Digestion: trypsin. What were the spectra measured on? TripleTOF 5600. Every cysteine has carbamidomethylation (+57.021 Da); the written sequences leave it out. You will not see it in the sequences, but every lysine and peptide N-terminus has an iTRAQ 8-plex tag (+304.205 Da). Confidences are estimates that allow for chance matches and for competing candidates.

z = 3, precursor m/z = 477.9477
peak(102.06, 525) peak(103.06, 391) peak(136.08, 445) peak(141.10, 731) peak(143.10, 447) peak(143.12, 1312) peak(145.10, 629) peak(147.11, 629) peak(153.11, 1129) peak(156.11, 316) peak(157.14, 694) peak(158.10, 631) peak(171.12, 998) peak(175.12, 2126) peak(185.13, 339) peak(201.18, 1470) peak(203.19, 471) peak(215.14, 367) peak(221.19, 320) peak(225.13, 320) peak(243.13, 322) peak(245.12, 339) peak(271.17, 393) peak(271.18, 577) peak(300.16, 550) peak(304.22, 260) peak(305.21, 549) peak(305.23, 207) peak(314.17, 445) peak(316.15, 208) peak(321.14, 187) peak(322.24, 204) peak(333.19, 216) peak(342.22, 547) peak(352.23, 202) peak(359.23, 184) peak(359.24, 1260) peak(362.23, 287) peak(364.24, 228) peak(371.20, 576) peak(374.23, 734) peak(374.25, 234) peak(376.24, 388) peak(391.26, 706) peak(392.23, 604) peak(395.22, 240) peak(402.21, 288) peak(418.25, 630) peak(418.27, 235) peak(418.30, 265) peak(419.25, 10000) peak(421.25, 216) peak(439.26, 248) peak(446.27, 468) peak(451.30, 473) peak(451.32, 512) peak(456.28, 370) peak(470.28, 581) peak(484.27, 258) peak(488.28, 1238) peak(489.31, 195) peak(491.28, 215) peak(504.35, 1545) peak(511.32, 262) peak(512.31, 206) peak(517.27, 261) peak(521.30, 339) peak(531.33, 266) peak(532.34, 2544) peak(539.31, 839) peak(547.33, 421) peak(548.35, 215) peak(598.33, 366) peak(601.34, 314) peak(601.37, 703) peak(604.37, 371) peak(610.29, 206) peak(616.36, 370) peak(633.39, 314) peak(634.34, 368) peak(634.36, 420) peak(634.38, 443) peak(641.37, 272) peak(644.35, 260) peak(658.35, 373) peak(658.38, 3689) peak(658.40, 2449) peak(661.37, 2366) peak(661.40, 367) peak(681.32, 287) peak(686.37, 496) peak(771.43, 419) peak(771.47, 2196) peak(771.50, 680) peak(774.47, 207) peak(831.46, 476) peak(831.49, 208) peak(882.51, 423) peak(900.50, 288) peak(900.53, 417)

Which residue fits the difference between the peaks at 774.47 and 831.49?
The observed gap, 57.02, agrees with the residue mass of glycine (G), 57.02.

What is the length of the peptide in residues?
The peptide has 10 residues.

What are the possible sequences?
1) NIELGLEALR, confident, 99%

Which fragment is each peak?
175.12 y1 | 359.24 y3 | 488.28 y4 | 601.37 y5 | 658.38 y6 | 771.47 y7 | 900.50 y8 | 419.25 b1 | 532.34 b2 | 661.37 b3 | 774.47 b4 | 831.49 b5 | 271.18 y2-NH3 | 342.22 y3-NH3 | 470.28 y4-H2O | 641.37 y6-NH3 | 882.51 y8-H2O | 644.35 b3-NH3 | 391.26 a1 | 504.35 a2 | 633.39 a3 | 215.14 internal IE-CO | 243.13 internal IE | 300.16 internal ELG

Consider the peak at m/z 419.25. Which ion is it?
m/z: 419.25 | Ion: b1 | Description: the first residue (N), charge 1+

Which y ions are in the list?
y1, y3, y4, y5, y6, y7 and y8.

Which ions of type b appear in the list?
b1, b2, b3, b4 and b5.